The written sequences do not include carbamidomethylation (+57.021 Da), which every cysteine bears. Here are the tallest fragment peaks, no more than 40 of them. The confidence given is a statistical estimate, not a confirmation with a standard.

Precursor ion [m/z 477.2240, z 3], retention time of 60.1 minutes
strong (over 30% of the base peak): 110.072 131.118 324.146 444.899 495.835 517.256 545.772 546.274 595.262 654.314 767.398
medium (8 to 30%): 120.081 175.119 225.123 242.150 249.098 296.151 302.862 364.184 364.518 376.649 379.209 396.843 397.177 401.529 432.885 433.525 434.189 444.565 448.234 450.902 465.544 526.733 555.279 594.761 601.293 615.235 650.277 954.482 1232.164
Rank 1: LQHWIHS[Phospho]CLR (very high)
Mods: phosphorylation on S7
Molecular formula: C60H93N20O17PS
Calculated monoisotopic mass: 1428.6486 Da
Share of listed intensity explained: 47%
Backbone bonds with an ion: 6 of 9
Protein match: 1-phosphatidylinositol 4,5-bisphosphate phosphodiesterase delta-1 (PLCD1, P51178)
Measured neutral mass: 1428.650 Da
Ion assignments:
110.072 → imm H
175.119 → y1
225.123 → b2-NH3
242.150 → b2
296.151 → internal HW-CO
324.146 → internal HW
376.649 → y5++
379.209 → b3
396.843 → y8+++
444.565 → precursor-H3PO4+++
448.234 → y3
517.256 → y4-H3PO4
545.772 → y8-H3PO4++
594.761 → y8++
615.235 → y4
650.277 → y9-NH3++
654.314 → y5-H3PO4
767.398 → y6-H3PO4

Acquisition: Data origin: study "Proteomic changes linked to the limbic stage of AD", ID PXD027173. The sample is from Homo sapiens. Sample conditions: material: brain tissue, entorhinal cortex; clinical group: Alzheimer's disease (Braak stage III-IV); extract: Fe(III)-IMAC phosphopeptide enrichment. Protease used: trypsin. Data were collected with HCD fragmentation on Q Exactive HF.